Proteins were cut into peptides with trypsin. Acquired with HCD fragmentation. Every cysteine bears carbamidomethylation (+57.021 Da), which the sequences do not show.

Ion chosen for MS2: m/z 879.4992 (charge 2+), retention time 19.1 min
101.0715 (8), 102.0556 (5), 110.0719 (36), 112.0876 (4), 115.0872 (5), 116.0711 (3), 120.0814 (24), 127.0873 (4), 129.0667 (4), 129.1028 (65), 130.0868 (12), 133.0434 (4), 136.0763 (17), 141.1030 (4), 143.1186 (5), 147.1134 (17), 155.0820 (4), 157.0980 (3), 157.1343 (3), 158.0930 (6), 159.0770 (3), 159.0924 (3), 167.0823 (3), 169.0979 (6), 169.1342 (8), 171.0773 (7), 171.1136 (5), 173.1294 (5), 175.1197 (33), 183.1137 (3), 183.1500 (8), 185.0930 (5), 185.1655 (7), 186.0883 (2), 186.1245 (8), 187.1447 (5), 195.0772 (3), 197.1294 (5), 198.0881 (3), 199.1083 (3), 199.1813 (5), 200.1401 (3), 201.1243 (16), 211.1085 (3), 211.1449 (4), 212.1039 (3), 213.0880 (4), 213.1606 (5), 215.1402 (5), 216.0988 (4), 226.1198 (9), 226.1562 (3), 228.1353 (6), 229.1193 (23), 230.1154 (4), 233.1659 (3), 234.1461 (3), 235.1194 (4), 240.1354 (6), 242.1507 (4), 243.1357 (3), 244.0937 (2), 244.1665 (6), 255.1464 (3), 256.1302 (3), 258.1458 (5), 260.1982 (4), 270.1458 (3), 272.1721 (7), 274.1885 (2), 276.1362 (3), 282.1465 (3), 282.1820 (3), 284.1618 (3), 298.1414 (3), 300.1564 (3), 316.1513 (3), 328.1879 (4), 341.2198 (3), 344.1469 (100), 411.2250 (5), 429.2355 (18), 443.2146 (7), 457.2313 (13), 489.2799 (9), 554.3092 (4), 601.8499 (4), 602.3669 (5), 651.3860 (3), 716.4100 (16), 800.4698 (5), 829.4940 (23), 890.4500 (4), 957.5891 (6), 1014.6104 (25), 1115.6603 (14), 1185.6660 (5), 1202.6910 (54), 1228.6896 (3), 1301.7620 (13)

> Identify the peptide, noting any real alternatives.
- LDDLVSTGKLNLSQVR | very strong

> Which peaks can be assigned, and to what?
y1 (175.1197), y2 (274.1885), y4 (489.2799), y5 (602.3669), y6 (716.4100), y7 (829.4940), y8 (957.5891), y9 (1014.6104), y10 (1115.6603), y11 (1202.6910), y11^2 (601.8499), y12 (1301.7620), y12^2 (651.3860), b2 (229.1193), b3 (344.1469), b4 (457.2313), y1-17 (158.0930), y11-17 (1185.6660), b2-18 (211.1085), a2 (201.1243), a3 (316.1513), a4 (429.2355), int(TG) (159.0770), int(LV-28) (185.1655), int(GK) (186.1245), int(SQ-18) (198.0881), int(LN-28) (200.1401), int(LV) (213.1606), int(SQ) (216.0988), int(LN) (228.1353), int(DLV) (328.1879), int(LNL) (341.2198), int(DDLV) (443.2146), Q immonium (101.0715), R-17 immonium (112.0876)

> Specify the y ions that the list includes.
y1, y2, y4, y5, y6, y7, y8, y9, y10, y11 and y12.

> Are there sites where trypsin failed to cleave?
Missed cleavage count: 1; located after K9.